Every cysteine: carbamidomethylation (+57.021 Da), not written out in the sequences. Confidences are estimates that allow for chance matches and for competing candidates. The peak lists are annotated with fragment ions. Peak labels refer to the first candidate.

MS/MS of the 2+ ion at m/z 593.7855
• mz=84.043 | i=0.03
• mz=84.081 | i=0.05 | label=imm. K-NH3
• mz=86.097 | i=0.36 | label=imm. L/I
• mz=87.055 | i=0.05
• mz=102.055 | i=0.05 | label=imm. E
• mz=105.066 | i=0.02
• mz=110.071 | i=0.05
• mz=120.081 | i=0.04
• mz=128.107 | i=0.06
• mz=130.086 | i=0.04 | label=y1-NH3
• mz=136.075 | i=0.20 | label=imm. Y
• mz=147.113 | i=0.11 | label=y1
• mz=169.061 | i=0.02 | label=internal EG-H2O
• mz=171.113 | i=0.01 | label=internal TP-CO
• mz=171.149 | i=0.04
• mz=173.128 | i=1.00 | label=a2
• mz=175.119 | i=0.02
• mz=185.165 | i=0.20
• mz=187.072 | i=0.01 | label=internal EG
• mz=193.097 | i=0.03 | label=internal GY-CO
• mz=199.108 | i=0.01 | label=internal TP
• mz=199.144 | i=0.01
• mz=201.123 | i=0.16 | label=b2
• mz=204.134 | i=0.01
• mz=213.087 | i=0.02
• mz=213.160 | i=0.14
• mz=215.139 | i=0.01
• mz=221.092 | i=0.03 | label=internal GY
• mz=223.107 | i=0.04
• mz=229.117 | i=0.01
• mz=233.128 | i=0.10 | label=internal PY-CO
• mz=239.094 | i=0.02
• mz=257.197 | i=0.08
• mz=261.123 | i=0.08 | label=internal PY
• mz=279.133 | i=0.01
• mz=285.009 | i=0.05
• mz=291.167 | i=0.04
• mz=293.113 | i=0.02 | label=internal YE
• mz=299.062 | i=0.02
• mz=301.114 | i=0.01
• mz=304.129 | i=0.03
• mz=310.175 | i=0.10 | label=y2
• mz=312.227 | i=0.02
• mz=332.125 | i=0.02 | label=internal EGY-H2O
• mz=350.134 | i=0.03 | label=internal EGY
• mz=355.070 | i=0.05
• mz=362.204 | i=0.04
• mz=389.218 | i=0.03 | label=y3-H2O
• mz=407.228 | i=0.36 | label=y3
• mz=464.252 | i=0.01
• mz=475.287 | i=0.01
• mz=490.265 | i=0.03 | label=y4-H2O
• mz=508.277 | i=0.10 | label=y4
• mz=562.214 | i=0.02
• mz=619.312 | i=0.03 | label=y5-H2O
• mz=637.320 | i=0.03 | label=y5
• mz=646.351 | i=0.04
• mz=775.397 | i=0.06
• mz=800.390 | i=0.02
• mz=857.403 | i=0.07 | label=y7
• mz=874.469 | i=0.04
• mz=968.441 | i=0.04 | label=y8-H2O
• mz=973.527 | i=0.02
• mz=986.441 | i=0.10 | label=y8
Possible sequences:
#1 SIEGYETPYK	99%
PTMs: none
Molecular formula: C54H79N11O19
Error: +0.9 ppm
Matched intensity: 70%
Cleavages seen: 7 of 9
Source protein: Isocitrate dehydrogenase [NAD] subunit, mitochondrial (A0A3Q0KUU4)
Location: 121-130
Residues the ladder does not order: S1-I2, G4-Y5
Apparently also in the isolation window: VIVVEGNIASGK (2+), giving y2 204.13, b2 213.16, y3 291.17, b3 312.23, y4 362.20, y5 475.29, y7 646.35, y8 775.40, y10 973.53

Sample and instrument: The sample was prepared from Schistosoma mansoni. Sample conditions: material: male head; time: adult, 45 days after mouse infection; sex: male. The protease here was trypsin.